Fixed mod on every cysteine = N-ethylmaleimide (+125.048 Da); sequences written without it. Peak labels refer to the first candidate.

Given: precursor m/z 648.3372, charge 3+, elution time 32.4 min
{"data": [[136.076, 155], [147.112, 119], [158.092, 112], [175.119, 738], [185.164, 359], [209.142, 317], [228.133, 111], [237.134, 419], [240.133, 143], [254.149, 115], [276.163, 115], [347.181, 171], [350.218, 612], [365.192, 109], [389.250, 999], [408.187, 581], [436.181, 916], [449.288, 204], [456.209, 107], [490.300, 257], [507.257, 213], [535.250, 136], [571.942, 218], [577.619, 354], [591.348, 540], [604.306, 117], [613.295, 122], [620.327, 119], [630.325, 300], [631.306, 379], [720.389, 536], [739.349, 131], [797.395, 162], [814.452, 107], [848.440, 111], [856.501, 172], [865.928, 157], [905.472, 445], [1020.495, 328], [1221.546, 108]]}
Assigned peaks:
- 175.119: y(1) +R
- 276.163: y(2) +T
- 389.250: y(3) +L
- 490.300: y(4) +T
- 591.348: y(5) +T
- 720.389: y(6) +E
- 848.440: y(7) +Q
- 905.472: y(8) +G
- 1020.495: y(9) +D
- 797.395: y(13)^2+
- 865.928: y(14)^2+ +H
- 577.619: y(14)^3+
- 350.218: b(3) +LVH
- 449.288: b(4) +V
- 158.092: y(1)-NH3
- 1221.546: y(10)-NH3
- 739.349: y(12)-NH3^2+
- 185.164: a(2)
- 209.142: int. VH-CO
- 228.133: int. VQ
- 237.134: int. VH
- 365.192: int. HVQ
Candidate peptides:
- LVHVQKW[+31.9898]DGQETTLTR 0.90
Elemental formula: C84H135N25O28 | Theoretical neutral mass: 1941.9908 Da | Mass error: -0.5 ppm | Share of listed intensity explained: 63% | Cleavages seen: 12 of 15 | Protein match: Fatty acid-binding protein, heart (Fabp3, P07483) | Organism: Rattus norvegicus

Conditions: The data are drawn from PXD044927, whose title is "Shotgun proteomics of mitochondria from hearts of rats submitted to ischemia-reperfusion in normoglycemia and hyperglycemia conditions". In terms of species, the sample is from Rattus norvegicus. Sample conditions: material: cardiac mitochondria; treatment: ex vivo ischemia-reperfusion; medium: hyperglycemic Krebs-Henseleit buffer. The enzyme used for digestion was trypsin. The mass spectrometer used for acquisition was Q Exactive HF.